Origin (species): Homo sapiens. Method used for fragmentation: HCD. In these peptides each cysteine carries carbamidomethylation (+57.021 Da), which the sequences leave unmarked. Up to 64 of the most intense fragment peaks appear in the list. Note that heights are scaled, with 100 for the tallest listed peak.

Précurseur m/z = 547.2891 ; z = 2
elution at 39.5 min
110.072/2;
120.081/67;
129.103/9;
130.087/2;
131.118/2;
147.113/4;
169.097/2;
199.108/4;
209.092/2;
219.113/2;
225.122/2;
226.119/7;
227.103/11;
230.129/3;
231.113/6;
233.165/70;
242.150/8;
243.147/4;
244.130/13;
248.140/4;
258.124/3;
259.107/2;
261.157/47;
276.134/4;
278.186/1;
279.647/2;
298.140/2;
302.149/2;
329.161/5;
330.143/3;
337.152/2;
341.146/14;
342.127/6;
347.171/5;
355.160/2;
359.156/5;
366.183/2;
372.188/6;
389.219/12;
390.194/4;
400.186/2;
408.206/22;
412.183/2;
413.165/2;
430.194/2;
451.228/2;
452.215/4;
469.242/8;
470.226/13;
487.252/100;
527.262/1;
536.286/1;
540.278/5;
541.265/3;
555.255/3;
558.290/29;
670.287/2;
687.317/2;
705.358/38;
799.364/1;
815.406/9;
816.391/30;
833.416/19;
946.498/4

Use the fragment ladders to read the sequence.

With m/z 547.2891 and charge 2+, the precursor has a neutral mass of 1092.564 Da.

y ions, from the C-terminus, starting at water plus a proton (19.018):
y1 147.113: +128.095 = K
y3 390.194: +243.081 = a gap that may be D + Q, or E + N, or G + W (this step gives no order)
y4 487.252: +97.058 = P
y5 558.290: +71.038 = A
y6 705.358: +147.068 = F
y8 946.498: +241.140 = a gap that may be L/I + Q (this step gives no order)
Spacing between the final y ion and MH+: 147.07 = F

From a start of one proton (1.007), the b ions read from the N-terminal end:
b2 261.157: +260.150 = a gap that may be F + L/I (this step gives no order)
b3 389.219: +128.062 = Q
b4 536.286: +147.067 = F
b? 833.416: +297.130 = an unread stretch
What is left from the last b ion to MH+ less water: 242.14 = a gap that may be E + L/I, or K + N (this step gives no order)

b 261.157 plus y 946.498 differs from the neutral mass plus two protons by 113.08 = L/I
b 833.416 plus y 390.194 differs from the neutral mass plus two protons by 129.03 = E
b 833.416 plus y 147.113 differs from the neutral mass plus two protons by 114.05 = N

For the matched peptide, FLQFAPENK, the calculated mass is 1092.560 Da. The steps do not tell L from I, so the letters chosen there are not shown by the ladders.

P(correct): 99%
Peak annotations:
- immonium F, 120.081
- y1-H2O, 129.103
- y1-NH3, 130.087
- y1, 147.113
- int AP, 169.097
- int PE-CO, 199.108
- int PE-H2O, 209.092
- int FA, 219.113
- int PE, 227.103
- a2, 233.165
- int LQ, 242.150
- b2-H2O, 243.147
- y4++, 244.130
- int QF-CO, 248.140
- b2, 261.157
- int QF, 276.134
- y5++, 279.647
- int APE, 298.140
- int PEN, 341.146
- int QFA, 347.171
- b3-NH3, 372.188
- b3, 389.219
- y3, 390.194
- y7-H2O++, 408.206
- int APEN, 412.183
- y4-H2O, 469.242
- y4-NH3, 470.226
- y4, 487.252
- b4, 536.286
- y5-H2O, 540.278
- y5-NH3, 541.265
- y5, 558.290
- y6, 705.358
- b7-H2O, 815.406
- b7-NH3, 816.391
- b7, 833.416
- y8, 946.498